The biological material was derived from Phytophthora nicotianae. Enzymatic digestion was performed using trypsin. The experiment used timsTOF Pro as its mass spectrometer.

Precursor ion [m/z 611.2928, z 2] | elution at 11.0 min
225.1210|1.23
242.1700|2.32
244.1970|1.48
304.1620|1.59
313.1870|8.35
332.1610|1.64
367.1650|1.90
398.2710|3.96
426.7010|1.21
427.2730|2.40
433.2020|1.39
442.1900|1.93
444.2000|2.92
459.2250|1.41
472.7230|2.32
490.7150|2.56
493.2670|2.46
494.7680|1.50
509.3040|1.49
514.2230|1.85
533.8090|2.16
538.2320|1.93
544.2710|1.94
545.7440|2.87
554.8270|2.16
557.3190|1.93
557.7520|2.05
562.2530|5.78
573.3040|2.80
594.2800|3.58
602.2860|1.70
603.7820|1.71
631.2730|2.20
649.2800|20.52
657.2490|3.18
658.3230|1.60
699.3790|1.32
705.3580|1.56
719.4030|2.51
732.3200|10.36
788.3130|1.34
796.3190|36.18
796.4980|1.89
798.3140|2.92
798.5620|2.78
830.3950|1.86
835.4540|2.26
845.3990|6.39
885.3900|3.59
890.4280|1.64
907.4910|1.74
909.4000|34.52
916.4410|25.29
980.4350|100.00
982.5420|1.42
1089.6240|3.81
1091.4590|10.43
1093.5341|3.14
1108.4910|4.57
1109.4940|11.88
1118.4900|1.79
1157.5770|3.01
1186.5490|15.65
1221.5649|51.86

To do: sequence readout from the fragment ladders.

The 2+ precursor at m/z 611.2928 corresponds to a neutral mass of 1220.571 Da.

y ions in order from the C-terminus, measured from water plus a proton (19.018):
y2 304.1620: +285.1442 = perhaps E + R, or V + W (order unknown)
y3 433.2020: +129.0400 = E
y4 562.2530: +129.0510 = E
y5 649.2800: +87.0270 = S
y6 796.3190: +147.0390 = M(+15.99)
y7 909.4000: +113.0810 = L/I
y8 980.4350: +71.0350 = A
y9 1108.4910: +128.0560 = Q
Mass difference, last y ion to MH+: 113.09 = L/I

b ions: N-terminus first, starting mass one proton (1.007):
b 313.1870: +312.1797 = residues left unassigned
b 573.3040: +260.1170 = perhaps L/I + M(+15.99), or P + Y (order unknown)

That gives LQALM(+15.99)SEE[gap 285.1442]; these steps do not settle the rest. Read L as L or I.

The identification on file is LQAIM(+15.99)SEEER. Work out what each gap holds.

285.1442: ER, 285.144 by calculation
Its calculated mass is 1220.571 Da, and the precursor gives 1220.571.

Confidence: 0.99
What each peak is: 225.1210 b2-NH3+; 304.1620 y2+; 313.1870 b3+; 332.1610 AIM(+15.99) internal; 433.2020 y3+; 490.7150 y8++; 545.7440 y9-H2O++; 562.2530 y4+; 573.3040 b5+; 602.2860 precursor-H2O++; 631.2730 y5-H2O+; 649.2800 y5+; 732.3200 y6-CH4SO+; 796.3190 y6+; 845.3990 y7-CH4SO+; 909.4000 y7+; 916.4410 y8-CH4SO+; 980.4350 y8+; 1091.4590 y9-NH3+; 1108.4910 y9+